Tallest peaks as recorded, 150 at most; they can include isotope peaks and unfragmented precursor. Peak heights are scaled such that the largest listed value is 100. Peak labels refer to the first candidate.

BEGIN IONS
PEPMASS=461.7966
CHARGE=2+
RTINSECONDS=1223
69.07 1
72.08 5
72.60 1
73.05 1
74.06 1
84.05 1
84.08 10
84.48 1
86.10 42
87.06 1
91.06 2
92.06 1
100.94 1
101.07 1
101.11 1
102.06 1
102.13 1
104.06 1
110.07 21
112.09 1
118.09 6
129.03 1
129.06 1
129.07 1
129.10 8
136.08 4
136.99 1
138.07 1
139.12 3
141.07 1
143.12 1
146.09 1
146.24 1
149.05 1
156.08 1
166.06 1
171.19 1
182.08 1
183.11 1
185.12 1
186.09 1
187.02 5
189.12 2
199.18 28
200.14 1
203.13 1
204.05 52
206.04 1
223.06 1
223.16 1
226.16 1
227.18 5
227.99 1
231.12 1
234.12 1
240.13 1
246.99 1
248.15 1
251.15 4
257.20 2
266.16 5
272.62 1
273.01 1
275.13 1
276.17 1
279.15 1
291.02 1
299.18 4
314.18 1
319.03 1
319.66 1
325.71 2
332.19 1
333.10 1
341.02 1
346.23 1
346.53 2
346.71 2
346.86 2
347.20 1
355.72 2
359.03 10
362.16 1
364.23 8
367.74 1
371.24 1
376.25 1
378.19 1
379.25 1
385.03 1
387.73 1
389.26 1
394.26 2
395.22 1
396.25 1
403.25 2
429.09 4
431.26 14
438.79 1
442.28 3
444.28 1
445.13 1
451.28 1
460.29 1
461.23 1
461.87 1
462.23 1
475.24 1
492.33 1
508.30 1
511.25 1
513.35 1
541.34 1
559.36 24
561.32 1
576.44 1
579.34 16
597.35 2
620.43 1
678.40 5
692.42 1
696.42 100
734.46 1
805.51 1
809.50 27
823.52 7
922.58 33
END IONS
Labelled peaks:
* 72.08 = immonium V
* 84.08 = immonium K-NH3
* 86.10 = immonium L/I
* 101.07 = int. GA-CO
* 101.11 = immonium K
* 110.07 = immonium H
* 118.09 = y1
* 129.07 = int. GA
* 186.09 = int. GGA
* 189.12 = y2
* 199.18 = a2
* 223.16 = int. LH-CO
* 227.18 = b2
* 251.15 = int. LH
* 257.20 = int. KK
* 266.16 = int. HK
* 314.18 = int. KGGA
* 346.23 = b3-H2O
* 364.23 = b3
* 367.74 = b7++
* 371.24 = int. KKGG
* 379.25 = int. LHK
* 394.26 = int. HKK
* 403.25 = b8++
* 431.26 = y5
* 451.28 = int. HKKG
* 492.33 = b4
* 559.36 = y6
* 620.43 = b5
* 696.42 = y7
* 734.46 = b7
* 805.51 = b8
* 809.50 = y8
* 922.58 = p
Top hit: ILHKKGGAV (99%)
Modified residues: none | Molecular formula: C42H75N13O10 | Theoretical neutral mass: 921.5760 Da | Bond coverage: 7 of 8 | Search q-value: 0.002 | Species: Homo sapiens | Measured neutral mass: 921.579 Da | Residues the ladder does not order: none

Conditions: The sample was sourced from Homo sapiens. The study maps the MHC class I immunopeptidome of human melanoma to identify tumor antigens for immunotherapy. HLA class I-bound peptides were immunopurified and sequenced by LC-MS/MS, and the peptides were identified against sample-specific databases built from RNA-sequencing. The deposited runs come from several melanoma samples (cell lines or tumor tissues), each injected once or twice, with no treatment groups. Recorded for this sample: extract: MHC class I immunoprecipitated peptides. Note that the peptides were measured with no protease digestion. Acquisition instrument: orbitrap.